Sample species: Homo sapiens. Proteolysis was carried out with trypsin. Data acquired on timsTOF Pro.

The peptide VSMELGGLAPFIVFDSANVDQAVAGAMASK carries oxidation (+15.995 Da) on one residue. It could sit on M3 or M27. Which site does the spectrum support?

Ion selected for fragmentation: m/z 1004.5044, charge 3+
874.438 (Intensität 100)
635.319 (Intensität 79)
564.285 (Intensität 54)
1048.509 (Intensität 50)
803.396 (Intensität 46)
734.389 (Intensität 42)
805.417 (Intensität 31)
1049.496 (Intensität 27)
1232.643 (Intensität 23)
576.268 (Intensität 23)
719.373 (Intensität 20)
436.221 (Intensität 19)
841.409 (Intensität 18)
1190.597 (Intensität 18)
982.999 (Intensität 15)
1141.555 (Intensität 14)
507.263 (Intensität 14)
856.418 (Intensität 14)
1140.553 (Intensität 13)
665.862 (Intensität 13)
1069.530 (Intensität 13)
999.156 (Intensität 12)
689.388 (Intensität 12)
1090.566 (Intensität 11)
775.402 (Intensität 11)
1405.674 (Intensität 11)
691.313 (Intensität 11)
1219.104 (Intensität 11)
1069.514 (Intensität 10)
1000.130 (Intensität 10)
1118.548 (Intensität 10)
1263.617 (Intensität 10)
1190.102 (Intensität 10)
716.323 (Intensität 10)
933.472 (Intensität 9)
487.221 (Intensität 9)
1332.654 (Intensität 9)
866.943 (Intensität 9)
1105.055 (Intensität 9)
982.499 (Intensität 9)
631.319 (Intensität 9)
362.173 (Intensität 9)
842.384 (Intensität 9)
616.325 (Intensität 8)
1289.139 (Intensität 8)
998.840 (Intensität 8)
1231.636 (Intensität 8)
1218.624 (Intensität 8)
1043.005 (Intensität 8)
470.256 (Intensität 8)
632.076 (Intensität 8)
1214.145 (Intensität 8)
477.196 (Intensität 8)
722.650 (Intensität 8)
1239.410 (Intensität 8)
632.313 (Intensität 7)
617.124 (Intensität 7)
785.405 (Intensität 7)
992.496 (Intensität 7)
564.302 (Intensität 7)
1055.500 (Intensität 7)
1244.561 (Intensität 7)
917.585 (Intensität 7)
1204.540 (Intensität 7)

M3 accounts for y6 at 564.285, y7 at 635.319 and b9 at 874.438, which M27 cannot do. The modification is placed on M3, which gives VSM[Oxidation]ELGGLAPFIVFDSANVDQAVAGAMASK.

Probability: 99%
Peak assignments:
362.173 → int(VFD)
436.221 → y4
507.263 → y5
564.285 → y6
576.268 → b5
631.319 → y13^2
635.319 → y7
719.373 → int(PFIVFD)
734.389 → y8
775.402 → a8
803.396 → b8
805.417 → y9
841.409 → y17^2
856.418 → b9-H2O
874.438 → b9
933.472 → y10
998.840 → precursor-NH3^3
1048.509 → y11
1069.530 → y21^2
1090.566 → a11
1105.055 → y22^2
1118.548 → b11
1190.102 → y24^2
1190.597 → y24^2 iso1
1218.624 → y25^2
1231.636 → b12
1332.654 → y14